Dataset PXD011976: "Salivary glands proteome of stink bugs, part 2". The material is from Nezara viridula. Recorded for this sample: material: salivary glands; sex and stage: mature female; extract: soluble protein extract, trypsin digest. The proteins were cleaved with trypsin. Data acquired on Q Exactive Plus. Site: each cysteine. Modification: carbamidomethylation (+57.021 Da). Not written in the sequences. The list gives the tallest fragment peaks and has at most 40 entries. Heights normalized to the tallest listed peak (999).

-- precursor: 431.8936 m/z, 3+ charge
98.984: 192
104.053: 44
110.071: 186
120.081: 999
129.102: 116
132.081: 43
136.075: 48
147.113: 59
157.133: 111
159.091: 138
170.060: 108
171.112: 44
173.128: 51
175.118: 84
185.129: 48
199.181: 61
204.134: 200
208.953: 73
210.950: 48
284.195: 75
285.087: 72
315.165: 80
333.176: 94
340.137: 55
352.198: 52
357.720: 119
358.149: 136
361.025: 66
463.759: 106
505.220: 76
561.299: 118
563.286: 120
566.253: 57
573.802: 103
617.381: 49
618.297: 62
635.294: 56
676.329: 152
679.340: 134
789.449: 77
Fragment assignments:
m/z 104.053: immonium M
m/z 110.071: immonium H
m/z 120.081: immonium F
m/z 129.102: y1-18
m/z 136.075: immonium Y
m/z 147.113: y1
m/z 204.134: y2
m/z 315.165: y3-18
m/z 333.176: y3
m/z 358.149: int. GYH
m/z 463.759: y8^2+
m/z 505.220: b4
m/z 563.286: y5
m/z 573.802: y10^2+
m/z 618.297: b5
m/z 789.449: y7
ID: FGYHIIMVEGK (0.99)
Modified residues: none | Precursor error: +0.2 ppm | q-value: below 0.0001 | Source protein: Peptidyl-prolyl cis-trans isomerase (NEZAVI_LOCUS11384, A0A9P0HI85) | Position in protein: 111-121 | Organism: Nezara viridula | Order not fixed by the main ion series: G2-Y3, M7-V8